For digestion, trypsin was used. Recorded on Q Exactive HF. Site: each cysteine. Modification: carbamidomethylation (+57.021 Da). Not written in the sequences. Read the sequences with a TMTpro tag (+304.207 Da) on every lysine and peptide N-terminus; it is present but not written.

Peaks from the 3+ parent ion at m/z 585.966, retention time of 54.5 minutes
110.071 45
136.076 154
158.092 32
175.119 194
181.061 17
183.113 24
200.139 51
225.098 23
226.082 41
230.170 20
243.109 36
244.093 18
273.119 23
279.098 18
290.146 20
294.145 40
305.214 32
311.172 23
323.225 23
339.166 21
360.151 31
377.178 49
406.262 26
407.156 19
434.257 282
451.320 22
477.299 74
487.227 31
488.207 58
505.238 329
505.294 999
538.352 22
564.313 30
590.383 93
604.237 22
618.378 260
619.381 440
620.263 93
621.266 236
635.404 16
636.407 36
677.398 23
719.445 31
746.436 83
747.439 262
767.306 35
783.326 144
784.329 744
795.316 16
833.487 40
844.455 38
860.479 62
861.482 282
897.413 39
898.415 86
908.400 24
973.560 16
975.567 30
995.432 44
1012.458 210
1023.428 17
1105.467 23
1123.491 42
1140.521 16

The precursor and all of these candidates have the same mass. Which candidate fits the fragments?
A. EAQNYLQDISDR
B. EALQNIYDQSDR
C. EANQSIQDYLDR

B - EALQNIYDQSDR. Matched ions (b and y): 5 for A, 12 for B and 4 for C.

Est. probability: 99%
Peak assignments:
  136.076 imm. Y
  158.092 y1-NH3
  175.119 y1
  243.109 internal QN
  244.093 internal DQ
  273.119 y2-NH3
  279.098 internal YD
  290.146 y2
  305.214 whole tag
  360.151 y3-NH3
  377.178 y3
  406.262 a1
  407.156 internal YDQ
  434.257 b1
  477.299 a2
  487.227 y4-H2O
  488.207 y4-NH3
  505.238 y4
  505.294 b2
  590.383 a3
  618.378 b3
  620.263 y5
  746.436 b4
  783.326 y6
  860.479 b5
  973.560 b6